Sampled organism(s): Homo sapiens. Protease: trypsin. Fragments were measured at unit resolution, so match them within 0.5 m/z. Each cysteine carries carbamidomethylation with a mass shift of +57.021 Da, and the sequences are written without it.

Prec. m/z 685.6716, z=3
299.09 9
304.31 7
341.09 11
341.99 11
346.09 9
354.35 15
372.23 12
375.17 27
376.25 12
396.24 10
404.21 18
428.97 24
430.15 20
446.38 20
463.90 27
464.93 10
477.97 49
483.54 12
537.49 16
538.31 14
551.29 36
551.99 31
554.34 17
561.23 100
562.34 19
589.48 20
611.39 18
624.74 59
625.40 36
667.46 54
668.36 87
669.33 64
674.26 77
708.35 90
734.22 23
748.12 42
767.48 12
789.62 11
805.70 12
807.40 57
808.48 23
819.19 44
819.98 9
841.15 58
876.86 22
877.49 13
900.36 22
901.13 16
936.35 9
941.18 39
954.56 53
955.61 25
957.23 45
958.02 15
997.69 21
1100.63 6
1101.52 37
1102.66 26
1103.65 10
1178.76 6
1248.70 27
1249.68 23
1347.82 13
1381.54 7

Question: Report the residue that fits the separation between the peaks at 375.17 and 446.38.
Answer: Taking the difference yields 71.21, in agreement with alanine (A), residue mass 71.04.

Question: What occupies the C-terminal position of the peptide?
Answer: Arginine, symbol R.

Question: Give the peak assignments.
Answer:
| m/z | ion |
|---|---|
| 304.31 | y2 |
| 375.17 | y3 |
| 446.38 | y4 |
| 561.23 | y5 |
| 708.35 | y6 |
| 807.40 | y7 |
| 404.21 | y7^2 |
| 1101.52 | y9 |
| 734.22 | y12^2 |
| 819.19 | y14^2 |
| 900.36 | y15^2 |
| 957.23 | y16^2 |
| 589.48 | b6 |
| 477.97 | b9^2 |
| 1248.70 | b11 |
| 624.74 | b11^2 |
| 1347.82 | b12 |
| 674.26 | b12^2 |
| 748.12 | b13^2 |
| 805.70 | b14^2 |
| 841.15 | b15^2 |
| 876.86 | b16^2 |
| 941.18 | b17^2 |
| 551.29 | y9^2 or b10^2 |
| 954.56 | b9 or y8 |
| 562.34 | y5 iso1 |
| 808.48 | y7 iso1 |
| 1102.66 | y9 iso1 |
| 1249.68 | b11 iso1 |

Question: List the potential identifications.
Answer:
- AALYGIHDIFFVM(+15.99)DAAER (almost certain, 99%)

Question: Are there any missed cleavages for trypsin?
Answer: No.

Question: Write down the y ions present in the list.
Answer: y2, y3, y4, y5, y6, y7, y9, y12, y14, y15 and y16.